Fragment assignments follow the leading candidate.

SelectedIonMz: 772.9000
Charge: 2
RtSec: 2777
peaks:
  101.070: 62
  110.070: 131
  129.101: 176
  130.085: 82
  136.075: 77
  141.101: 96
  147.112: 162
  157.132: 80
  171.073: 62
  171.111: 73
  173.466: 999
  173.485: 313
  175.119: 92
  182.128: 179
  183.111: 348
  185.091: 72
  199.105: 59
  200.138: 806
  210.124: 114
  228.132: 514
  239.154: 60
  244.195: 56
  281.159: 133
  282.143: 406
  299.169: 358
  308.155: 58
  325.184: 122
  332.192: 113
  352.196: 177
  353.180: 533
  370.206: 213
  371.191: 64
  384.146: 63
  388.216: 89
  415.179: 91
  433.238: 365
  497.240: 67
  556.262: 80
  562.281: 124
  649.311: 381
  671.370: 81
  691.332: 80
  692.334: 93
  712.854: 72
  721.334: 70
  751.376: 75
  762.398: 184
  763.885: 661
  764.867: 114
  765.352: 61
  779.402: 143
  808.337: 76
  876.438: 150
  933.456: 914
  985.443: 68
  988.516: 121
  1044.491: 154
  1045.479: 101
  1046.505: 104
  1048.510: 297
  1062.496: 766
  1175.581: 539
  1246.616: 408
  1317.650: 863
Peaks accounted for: 147.11: y1 | 332.19: y3 | 433.24: y4 | 562.28: y5 | 649.31: y6 | 762.40: y7 | 876.44: y8 | 933.46: y9 | 1062.50: y10 | 1175.58: y11 | 1246.62: y12 | 1317.65: y13 | 228.13: b2 | 299.17: b3 | 370.21: b4 | 129.10: y1-H2O | 130.09: y1-NH3 | 1044.49: y10-H2O | 1045.48: y10-NH3 | 210.12: b2-H2O | 281.16: b3-H2O | 282.14: b3-NH3 | 352.20: b4-H2O | 353.18: b4-NH3 | 101.07: a1 | 200.14: a2 | 763.89: parent-H2O(2+) | 171.11: int(VA) | 371.19: int(ALEG)
Best candidate: QVAALEGNLSETGQK, probability 99%
Formula: C64H109N19O25; Precursor neutral mass: 1543.785 Da

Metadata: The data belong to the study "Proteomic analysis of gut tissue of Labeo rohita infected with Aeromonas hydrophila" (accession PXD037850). Material from Labeo rohita was analysed. Sample conditions: material: intestine tissue; treatment: vehicle (PBS injection); time: 48 hours post infection. Enzyme used for proteolysis: trypsin. Fragment spectra were generated by HCD and measured on Orbitrap Fusion.